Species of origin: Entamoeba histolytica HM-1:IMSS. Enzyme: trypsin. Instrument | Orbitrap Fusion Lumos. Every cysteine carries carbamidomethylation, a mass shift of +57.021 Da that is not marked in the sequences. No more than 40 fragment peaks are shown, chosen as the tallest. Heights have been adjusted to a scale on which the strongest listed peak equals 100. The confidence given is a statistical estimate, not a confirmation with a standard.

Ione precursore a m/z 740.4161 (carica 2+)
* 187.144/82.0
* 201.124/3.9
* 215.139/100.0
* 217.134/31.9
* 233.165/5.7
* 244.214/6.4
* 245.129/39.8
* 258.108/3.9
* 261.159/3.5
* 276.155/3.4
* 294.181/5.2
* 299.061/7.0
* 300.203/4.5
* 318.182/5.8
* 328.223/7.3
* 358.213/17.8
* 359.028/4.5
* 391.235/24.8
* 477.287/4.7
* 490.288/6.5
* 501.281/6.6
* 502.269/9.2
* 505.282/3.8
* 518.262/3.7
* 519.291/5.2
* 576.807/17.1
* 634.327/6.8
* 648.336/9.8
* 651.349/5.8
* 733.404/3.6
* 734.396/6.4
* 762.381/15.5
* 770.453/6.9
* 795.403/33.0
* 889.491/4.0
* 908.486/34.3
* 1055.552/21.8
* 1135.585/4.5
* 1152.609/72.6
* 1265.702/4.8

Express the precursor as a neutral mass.
The calculation (m/z − 1.00728) × 2 returns 1478.818 Da.

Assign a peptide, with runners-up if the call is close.
1) TLIPFIFEQPFK: 0.99

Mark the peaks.
187.144 -> a2, 215.139 -> b2, 217.134 -> internal PF-28, 233.165 -> internal FI-28, 245.129 -> internal PF, 258.108 -> internal EQ, 261.159 -> internal FI, 294.181 -> y2, 328.223 -> b3, 358.213 -> internal IPF, 391.235 -> y3, 501.281 -> y4-18, 502.269 -> y4-17, 505.282 -> internal PFIF, 518.262 -> internal IFEQ, 519.291 -> y4, 576.807 -> y9^2+, 634.327 -> internal PFIFE, 648.336 -> y5, 762.381 -> internal PFIFEQ, 795.403 -> y6, 908.486 -> y7, 1055.552 -> y8, 1135.585 -> y9-17, 1152.609 -> y9, 1265.702 -> y10

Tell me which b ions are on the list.
b2 and b3.

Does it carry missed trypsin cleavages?
None.